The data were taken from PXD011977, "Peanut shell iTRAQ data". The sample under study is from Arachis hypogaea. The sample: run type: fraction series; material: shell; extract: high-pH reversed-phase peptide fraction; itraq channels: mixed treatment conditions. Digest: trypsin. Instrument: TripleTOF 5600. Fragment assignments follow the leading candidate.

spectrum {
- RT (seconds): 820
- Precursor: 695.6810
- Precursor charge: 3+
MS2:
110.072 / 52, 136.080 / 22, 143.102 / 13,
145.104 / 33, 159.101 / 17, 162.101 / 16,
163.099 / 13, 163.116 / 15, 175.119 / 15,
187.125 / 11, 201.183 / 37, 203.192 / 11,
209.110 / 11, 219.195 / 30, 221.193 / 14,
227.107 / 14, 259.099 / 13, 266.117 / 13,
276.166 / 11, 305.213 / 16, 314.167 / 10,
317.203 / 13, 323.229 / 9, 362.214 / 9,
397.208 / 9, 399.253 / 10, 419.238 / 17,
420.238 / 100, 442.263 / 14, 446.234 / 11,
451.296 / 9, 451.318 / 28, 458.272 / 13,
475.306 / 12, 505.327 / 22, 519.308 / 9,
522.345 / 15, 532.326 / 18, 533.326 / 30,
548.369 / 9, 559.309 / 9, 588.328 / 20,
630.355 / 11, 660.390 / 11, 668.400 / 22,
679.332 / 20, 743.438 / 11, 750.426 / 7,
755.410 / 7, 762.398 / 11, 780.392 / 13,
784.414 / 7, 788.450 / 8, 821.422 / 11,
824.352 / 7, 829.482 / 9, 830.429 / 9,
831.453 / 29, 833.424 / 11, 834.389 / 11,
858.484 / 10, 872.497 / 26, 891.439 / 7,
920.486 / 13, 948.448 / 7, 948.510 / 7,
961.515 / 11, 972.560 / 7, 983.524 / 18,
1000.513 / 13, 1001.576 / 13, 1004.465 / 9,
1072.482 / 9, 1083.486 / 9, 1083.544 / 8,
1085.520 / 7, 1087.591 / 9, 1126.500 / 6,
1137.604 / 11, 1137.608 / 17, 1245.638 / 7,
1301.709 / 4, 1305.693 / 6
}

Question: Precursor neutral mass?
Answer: 2084.021 Da, from (m/z − 1.00728) × 3.

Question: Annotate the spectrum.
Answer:
175.12 → y1
159.10 → y3++
446.23 → y4
559.31 → y5
630.36 → y6
743.44 → y7
872.50 → y8
1137.60 → y10
1305.69 → y12
833.42 → y15++
420.24 → b1
519.31 → b2
679.33 → b3
780.39 → b4
1085.52 → b7
983.52 → y9-NH3
110.07 → Imm-H
305.21 → intact tag

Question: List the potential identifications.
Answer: (+304.21)-DVC(+57.02)TPAHQELALEAAR (confidence 0.99)

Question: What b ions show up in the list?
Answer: b1, b2, b3, b4 and b7.

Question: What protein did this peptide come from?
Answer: Fibronectin type III-like domain-containing protein (Ahy_B04g070162, A0A444ZFA5), residues 449 to 464 (not unique: other genes encoding it, 1).

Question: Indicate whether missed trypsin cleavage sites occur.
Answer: There are none.

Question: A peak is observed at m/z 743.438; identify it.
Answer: The peak at m/z 743.438 is assigned to y7, which represents the last 7 residues (LALEAAR), charge 1+.